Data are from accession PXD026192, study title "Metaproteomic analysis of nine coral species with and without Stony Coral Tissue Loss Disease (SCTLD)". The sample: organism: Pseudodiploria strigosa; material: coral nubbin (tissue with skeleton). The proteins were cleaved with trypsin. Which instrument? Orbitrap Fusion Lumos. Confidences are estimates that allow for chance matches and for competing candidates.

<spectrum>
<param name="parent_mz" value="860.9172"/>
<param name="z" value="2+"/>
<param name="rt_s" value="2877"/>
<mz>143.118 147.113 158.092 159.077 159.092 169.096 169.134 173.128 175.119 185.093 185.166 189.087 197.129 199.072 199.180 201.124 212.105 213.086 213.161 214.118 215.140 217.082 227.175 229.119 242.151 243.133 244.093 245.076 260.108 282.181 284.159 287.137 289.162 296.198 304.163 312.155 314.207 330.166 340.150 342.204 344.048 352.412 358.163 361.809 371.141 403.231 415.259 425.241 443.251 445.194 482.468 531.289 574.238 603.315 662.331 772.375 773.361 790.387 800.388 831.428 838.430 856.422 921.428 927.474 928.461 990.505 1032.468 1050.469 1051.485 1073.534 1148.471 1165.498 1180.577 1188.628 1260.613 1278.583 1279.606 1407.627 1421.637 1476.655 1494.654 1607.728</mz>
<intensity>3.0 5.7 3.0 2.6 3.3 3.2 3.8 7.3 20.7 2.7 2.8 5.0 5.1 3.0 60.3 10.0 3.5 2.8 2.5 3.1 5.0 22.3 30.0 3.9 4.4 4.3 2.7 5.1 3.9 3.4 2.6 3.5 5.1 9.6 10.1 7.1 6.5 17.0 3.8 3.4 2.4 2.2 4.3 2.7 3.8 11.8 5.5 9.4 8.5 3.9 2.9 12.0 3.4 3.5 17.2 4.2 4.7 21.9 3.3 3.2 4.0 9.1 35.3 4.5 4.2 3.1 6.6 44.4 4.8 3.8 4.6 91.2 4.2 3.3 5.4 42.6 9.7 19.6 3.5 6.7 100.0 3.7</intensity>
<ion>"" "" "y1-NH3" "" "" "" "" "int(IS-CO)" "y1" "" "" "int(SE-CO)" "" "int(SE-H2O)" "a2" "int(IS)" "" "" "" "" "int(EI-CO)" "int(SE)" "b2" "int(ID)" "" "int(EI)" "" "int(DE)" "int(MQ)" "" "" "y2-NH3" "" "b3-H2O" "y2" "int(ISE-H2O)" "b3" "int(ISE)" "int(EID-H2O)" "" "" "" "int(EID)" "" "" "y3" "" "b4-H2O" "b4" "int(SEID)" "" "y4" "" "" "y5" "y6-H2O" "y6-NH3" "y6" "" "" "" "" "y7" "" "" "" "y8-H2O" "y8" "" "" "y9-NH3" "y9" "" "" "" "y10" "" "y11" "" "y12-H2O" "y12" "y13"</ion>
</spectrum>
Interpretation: IISEIDEMQMQVER (99%)
Precursor mass error: +1.6 ppm
Intensity explained: 81%
Bonds covered: 13 of 13
Observed mass: 1719.820 Da
Stretches of unproven order: none